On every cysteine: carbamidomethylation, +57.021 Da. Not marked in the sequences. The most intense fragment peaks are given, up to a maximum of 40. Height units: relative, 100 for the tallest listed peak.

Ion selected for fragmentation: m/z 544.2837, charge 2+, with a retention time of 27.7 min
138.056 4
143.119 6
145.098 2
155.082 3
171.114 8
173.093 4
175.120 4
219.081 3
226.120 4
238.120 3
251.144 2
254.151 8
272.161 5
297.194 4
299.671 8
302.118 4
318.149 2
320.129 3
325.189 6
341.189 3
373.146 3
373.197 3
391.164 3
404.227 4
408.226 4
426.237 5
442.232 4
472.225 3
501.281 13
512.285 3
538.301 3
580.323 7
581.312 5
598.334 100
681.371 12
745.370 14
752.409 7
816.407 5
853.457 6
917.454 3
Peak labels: {"y1+": 175.12, "y4+": 404.23, "y5+": 501.28, "y5++": 251.14, "y6+": 598.33, "y6++": 299.67, "y7+": 745.37, "y8+": 816.41, "y9+": 917.45, "b2+": 171.11, "b3+": 272.16, "y6-H2O+": 580.32, "y6-NH3+": 581.31, "y7-CH4SO+": 681.37, "y8-CH4SO+": 752.41, "y9-CH4SO+": 853.46, "b3-H2O+": 254.15, "b4-H2O+": 325.19, "b5-CH4SO+": 426.24, "b5-H2O+": 472.23, "a2+": 143.12, "p-CH4SO++": 512.29, "internal-AT-CO": 145.10, "internal-PG": 155.08, "internal-AT": 173.09, "internal-AM[Oxidation]": 219.08, "internal-TAM[Oxidation]-H2O": 302.12, "internal-TAM[Oxidation]": 320.13, "internal-ATAM[Oxidation]": 391.16}
Match: VATAM[Oxidation]PPGTAR 0.99
Modifications: oxidation on M5 | Error: +3.4 ppm | Intensity explained: 87% | Cleavages seen: 7 of 10 | From protein: Intraflagellar transport protein 74 homolog (IFT74, Q96LB3) | Protein positions: 37-47 | Protein's organism: Homo sapiens | Precursor neutral mass: 1086.553 Da

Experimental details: Sample: Homo sapiens. Enzymatic digestion was performed using trypsin. Spectra were acquired by HCD fragmentation.